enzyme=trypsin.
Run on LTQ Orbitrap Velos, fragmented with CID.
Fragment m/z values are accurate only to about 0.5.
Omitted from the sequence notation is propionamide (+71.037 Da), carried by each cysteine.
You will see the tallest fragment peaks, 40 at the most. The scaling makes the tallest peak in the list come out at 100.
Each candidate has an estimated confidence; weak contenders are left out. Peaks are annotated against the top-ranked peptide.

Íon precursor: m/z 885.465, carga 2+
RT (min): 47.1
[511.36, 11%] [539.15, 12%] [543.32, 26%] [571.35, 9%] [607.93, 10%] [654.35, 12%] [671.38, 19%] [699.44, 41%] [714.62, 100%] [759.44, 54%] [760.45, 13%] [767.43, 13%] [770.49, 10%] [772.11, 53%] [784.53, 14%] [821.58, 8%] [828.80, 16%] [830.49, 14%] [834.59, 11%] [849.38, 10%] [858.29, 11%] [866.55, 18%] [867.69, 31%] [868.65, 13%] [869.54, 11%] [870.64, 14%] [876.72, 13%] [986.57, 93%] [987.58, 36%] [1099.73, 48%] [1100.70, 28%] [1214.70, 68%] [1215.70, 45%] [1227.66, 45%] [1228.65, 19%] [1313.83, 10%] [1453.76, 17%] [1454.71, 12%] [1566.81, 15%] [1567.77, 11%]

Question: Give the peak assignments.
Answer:
ion	m/z
y5	543.32
y6	699.44
y7	830.49
y9	986.57
y10	1099.73
y11	1214.70
y11(2+)	607.93
y12	1313.83
y13(2+)	714.62
y14(2+)	772.11
b6	671.38
b7	784.53
b11	1227.66
b13	1453.76
b14	1566.81
b5-NH3	539.15
b6-NH3	654.35
b7-NH3	767.43
b8-NH3	866.55
precursor-H2O(2+)	876.72
y9+i	987.58
y10+i	1100.70
y11+i	1215.70
b11+i	1228.65
b13+i	1454.71
b14+i	1567.77

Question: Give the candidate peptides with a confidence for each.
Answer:
- LNDNVDIVGMRPEIGK	0.99

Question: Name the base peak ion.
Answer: Peak at m/z 714.62, assigned y13(2+): the last 13 residues (NVDIVGMRPEIGK), charge 2+.

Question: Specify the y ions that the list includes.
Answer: y5, y6, y7, y9, y10, y11, y12, y13 and y14.

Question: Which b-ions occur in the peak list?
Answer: b6, b7, b11, b13 and b14.